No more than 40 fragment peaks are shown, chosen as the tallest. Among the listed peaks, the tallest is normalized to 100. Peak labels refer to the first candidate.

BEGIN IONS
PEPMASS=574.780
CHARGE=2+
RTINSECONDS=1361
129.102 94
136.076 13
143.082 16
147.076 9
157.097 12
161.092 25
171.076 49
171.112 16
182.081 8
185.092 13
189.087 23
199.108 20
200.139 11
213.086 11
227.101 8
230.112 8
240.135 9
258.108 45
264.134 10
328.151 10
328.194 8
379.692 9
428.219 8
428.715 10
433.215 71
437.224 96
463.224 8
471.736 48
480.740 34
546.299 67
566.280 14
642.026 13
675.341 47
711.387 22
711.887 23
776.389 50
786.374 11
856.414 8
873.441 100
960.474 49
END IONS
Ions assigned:
433.215 → y4
546.299 → y5
675.341 → y6
776.389 → y7
873.441 → y8
437.224 → y8++
960.474 → y9
480.740 → y9++
189.087 → b2
379.692 → y7-H2O++
856.414 → y8-NH3
428.219 → y8-H2O++
428.715 → y8-NH3++
471.736 → y9-H2O++
171.076 → b2-H2O
258.108 → b3-H2O
161.092 → a2
157.097 → int(SP-CO)
171.112 → int(LG)
185.092 → int(SP)
199.108 → int(PT)
328.151 → int(PTE)
Top hit: STSPTELGSRN
Confidence: confident
PTMs: none
Elemental formula: C45H77N15O20
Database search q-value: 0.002
From protein: Protein PRRC2B (PRRC2B, Q5JSZ5)
Location: 224-234
Cleavage: one end was not made by the enzyme

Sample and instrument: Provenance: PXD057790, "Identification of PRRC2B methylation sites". Species sampled: Homo sapiens. Anti-HA immunoprecipitation from HEK 293T cells; S-trap digestion with chymotrypsin, reduction and alkylation, Oasis HLB cleanup; nanoAcquity nanoLC on Q Exactive Plus, DDA Top10; Proteome Discoverer search for arginine methylation. The sample: strain: HEK 293T; extract: chymotrypsin digest. Enzymatic digestion was performed using chymotrypsin. Fragmentation technique: HCD.